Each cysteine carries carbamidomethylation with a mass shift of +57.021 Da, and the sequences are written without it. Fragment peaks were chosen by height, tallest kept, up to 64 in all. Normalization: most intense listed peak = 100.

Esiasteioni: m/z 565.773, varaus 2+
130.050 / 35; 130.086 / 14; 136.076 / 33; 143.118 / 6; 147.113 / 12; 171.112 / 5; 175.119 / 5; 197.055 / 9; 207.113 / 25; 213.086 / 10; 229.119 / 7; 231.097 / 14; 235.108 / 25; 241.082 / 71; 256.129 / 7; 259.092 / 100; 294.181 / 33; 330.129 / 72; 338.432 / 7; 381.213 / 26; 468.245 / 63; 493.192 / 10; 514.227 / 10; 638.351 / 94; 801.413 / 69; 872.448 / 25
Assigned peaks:
ion	m/z
y1 +K	147.113
y2 +F	294.181
y3 +S	381.213
y4 +S	468.245
y6 +AV	638.351
y7 +Y	801.413
y8 +A	872.448
b1 +[+27.9949]-T	130.050
b2 +E	259.092
b3 +A	330.129
b4 +Y	493.192
y1-17	130.086
b2-18	241.082
a2	231.097
int(AV-28)	143.118
int(AV)	171.112
int(AY-28)	207.113
int(AY)	235.108
imm Y	136.076
ID: [+27.9949]-TEAYAVSSFK 0.90
Chemical formula: C51H75N11O18
Intensity explained: 93%
Source protein: Titin (Ttn, A2ASS6)
Species: Mus musculus

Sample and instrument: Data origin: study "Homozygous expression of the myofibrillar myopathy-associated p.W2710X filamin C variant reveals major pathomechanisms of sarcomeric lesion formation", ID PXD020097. Sample from Mus musculus. Conditions of this sample: material: soleus muscle fiber sarcoplasm, laser-microdissected; extract: tryptic digest. Digestion enzyme: trypsin. For these measurements the instrument was Q Exactive.